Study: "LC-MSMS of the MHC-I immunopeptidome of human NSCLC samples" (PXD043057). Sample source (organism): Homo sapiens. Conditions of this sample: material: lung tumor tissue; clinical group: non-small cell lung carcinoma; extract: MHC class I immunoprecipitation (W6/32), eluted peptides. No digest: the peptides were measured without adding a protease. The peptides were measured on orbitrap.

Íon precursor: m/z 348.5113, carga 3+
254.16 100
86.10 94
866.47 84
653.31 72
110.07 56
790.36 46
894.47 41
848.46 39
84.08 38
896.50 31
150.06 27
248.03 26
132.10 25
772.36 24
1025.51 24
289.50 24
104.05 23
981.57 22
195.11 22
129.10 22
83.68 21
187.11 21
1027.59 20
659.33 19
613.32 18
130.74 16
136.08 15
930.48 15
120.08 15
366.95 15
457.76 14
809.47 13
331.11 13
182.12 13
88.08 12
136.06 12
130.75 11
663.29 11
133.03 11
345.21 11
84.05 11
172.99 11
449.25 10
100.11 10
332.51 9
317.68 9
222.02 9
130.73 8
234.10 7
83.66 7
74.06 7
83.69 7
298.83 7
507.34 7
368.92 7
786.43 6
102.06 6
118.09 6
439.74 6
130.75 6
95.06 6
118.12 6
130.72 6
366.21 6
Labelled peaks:
| m/z | ion |
|---|---|
| 104.05 | immonium M |
| 110.07 | immonium H |
| 136.08 | immonium Y |
| 150.06 | y_1 |
| 187.11 | b_3-H2O^2+ |
| 254.16 | b_2 |
| 317.68 | b_5^2+ |
| 366.21 | b_6^2+ |
| 653.31 | y_5 |
| 772.36 | y_6-H2O |
| 790.36 | y_6 |
| 866.47 | a_7 |
| 894.47 | b_7 |
Peptide candidates:
  RPHSRPYM (confidence 99%)
Elemental formula: C45H70N16O11S
Theoretical neutral mass: 1042.5131 Da
Precursor mass error: -1.0 ppm
Share of listed intensity explained: 40%
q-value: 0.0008
Taxon: Homo sapiens